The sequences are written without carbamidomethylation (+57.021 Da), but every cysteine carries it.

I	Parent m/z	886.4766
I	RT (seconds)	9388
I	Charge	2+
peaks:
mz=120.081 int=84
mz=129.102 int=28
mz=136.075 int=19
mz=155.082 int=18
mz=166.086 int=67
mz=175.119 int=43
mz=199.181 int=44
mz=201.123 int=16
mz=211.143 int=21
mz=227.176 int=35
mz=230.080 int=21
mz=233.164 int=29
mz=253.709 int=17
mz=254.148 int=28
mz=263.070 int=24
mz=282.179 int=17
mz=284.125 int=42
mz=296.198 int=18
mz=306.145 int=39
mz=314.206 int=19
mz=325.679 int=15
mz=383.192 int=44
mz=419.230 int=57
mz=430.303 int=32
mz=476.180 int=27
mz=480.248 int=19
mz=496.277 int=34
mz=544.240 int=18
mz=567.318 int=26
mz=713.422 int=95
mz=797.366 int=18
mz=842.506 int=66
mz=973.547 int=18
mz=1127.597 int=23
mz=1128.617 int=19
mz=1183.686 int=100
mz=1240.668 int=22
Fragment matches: 175.12 y1, 842.51 y8, 973.55 y9, 1183.69 y11, 476.18 b4
Top candidate: VM[Oxidation]DNLPLMPGLTSLVR (probable)
PTMs: oxidation on M2 | Formula: C77H134N20O23S2 | Calculated monoisotopic mass: 1770.9372 Da | Cleavages seen: 5 of 15 | Species: Proteus mirabilis | Observed mass: 1770.939 Da | Order not shown by the fragments: V1-N4, P6-L7, P9-V15

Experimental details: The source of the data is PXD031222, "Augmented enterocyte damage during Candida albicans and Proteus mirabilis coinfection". Species in the dataset: Candida albicans and Proteus mirabilis HI4320. Cleavage enzyme: trypsin. For these measurements the instrument was Q Exactive HF.